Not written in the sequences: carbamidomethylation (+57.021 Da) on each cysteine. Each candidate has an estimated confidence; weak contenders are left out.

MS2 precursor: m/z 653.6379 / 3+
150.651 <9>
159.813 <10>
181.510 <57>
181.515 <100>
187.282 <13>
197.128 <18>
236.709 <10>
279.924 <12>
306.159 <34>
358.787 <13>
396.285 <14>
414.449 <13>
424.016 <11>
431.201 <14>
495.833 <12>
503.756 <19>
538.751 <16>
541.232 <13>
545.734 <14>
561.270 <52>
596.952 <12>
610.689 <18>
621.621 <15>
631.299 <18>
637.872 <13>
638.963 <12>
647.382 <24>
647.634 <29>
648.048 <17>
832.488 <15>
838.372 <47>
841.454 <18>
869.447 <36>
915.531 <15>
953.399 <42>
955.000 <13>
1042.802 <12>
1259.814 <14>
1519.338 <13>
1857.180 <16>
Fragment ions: 306.16 [y2]; 838.37 [y8]; 953.40 [y9]; 545.73 [y10^2]; 869.45 [b9]; 503.76 [b10^2]; 561.27 [b11^2]; 631.30 [b13-18^2]; 841.45 [a9]; 647.63 [p-18^3]
Peptide call: RTPTPTSGAHDSAASSEMR [60%]
Measured neutral mass: 1957.892 Da

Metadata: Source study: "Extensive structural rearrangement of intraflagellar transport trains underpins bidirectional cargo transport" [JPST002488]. The biological source of the sample is Chlamydomonas reinhardtii. Sample conditions: strain: CC-4422 (dhc1b-3, mt+); genotype: dhc1b-3 temperature-sensitive dynein-2 heavy chain mutant; material: cilia; treatment: 34 °C for 10 hours, in situ DSSO cross-linking; medium: Tris-acetate-phosphate (TAP); extract: DSSO cross-linked peptides, size exclusion chromatography fraction; fraction: SEC B12. Enzymatic digestion was performed using trypsin. Measured on Orbitrap Eclipse.